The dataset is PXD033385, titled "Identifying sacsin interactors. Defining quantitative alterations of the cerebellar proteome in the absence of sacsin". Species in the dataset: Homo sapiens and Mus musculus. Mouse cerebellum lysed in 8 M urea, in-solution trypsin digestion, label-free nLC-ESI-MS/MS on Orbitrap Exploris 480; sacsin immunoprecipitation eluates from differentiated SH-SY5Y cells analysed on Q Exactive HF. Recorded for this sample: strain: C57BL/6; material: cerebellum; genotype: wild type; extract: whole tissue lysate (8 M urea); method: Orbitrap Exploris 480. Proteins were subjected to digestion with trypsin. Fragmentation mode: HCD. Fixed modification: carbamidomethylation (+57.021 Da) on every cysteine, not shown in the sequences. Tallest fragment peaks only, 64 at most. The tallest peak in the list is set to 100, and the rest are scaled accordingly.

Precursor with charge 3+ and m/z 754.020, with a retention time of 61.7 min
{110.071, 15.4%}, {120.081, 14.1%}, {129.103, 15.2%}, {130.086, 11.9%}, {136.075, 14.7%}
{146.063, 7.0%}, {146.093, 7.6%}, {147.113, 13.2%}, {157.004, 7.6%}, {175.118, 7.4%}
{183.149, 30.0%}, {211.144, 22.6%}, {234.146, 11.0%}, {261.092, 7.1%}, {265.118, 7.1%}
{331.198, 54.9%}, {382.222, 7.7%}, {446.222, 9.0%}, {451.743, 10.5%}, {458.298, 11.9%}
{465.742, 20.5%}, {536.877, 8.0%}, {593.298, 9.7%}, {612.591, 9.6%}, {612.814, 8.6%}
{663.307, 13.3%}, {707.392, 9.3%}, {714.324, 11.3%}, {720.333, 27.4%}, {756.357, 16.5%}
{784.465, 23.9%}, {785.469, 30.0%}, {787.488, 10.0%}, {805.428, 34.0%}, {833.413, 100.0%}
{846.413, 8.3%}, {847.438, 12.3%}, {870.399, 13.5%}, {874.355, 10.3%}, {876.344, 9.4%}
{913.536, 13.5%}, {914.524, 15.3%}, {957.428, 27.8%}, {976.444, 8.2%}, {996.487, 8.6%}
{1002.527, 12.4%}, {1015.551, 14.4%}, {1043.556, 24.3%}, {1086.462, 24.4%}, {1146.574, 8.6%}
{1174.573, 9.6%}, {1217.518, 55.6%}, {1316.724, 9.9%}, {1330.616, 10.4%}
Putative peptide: YREVN(deam)GLPIMESNYFDPSK, probability 0.95
Modifications: deamidation on N5 | Share of listed intensity explained: 64% | Bond coverage: 14 of 18 | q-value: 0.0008 | Protein: NADH dehydrogenase [ubiquinone] 1 beta subcomplex subunit 11, mitochondrial (Ndufb11, O09111) | Location: 126-144 | Species: Mus musculus | Precursor neutral mass: 2259.038 Da | Residues whose order the peaks leave open: Y1-N5
Explained peaks:
{110.071, 15.4%} = unassigned, {120.081, 14.1%} = imm. F, {129.103, 15.2%} = y1-18, {130.086, 11.9%} = y1-17, {136.075, 14.7%} = imm. Y
{146.063, 7.0%} = unassigned, {146.093, 7.6%} = unassigned, {147.113, 13.2%} = y1, {157.004, 7.6%} = unassigned, {175.118, 7.4%} = unassigned
{183.149, 30.0%} = internal-LP-28, {211.144, 22.6%} = internal-LP, {234.146, 11.0%} = y2, {261.092, 7.1%} = internal-ME, {265.118, 7.1%} = unassigned
{331.198, 54.9%} = y3, {382.222, 7.7%} = unassigned, {446.222, 9.0%} = y4, {451.743, 10.5%} = unassigned, {458.298, 11.9%} = unassigned
{465.742, 20.5%} = b8^2, {536.877, 8.0%} = unassigned, {593.298, 9.7%} = y5, {612.591, 9.6%} = unassigned, {612.814, 8.6%} = unassigned
{663.307, 13.3%} = b5, {707.392, 9.3%} = unassigned, {714.324, 11.3%} = y12^2, {720.333, 27.4%} = b6, {756.357, 16.5%} = y6
{784.465, 23.9%} = unassigned, {785.469, 30.0%} = unassigned, {787.488, 10.0%} = unassigned, {805.428, 34.0%} = unassigned, {833.413, 100.0%} = b7
{846.413, 8.3%} = unassigned, {847.438, 12.3%} = unassigned, {870.399, 13.5%} = y7, {874.355, 10.3%} = unassigned, {876.344, 9.4%} = unassigned
{913.536, 13.5%} = unassigned, {914.524, 15.3%} = unassigned, {957.428, 27.8%} = y8, {976.444, 8.2%} = unassigned, {996.487, 8.6%} = unassigned
{1002.527, 12.4%} = unassigned, {1015.551, 14.4%} = a9, {1043.556, 24.3%} = b9, {1086.462, 24.4%} = y9, {1146.574, 8.6%} = unassigned
{1174.573, 9.6%} = b10, {1217.518, 55.6%} = y10, {1316.724, 9.9%} = unassigned, {1330.616, 10.4%} = y11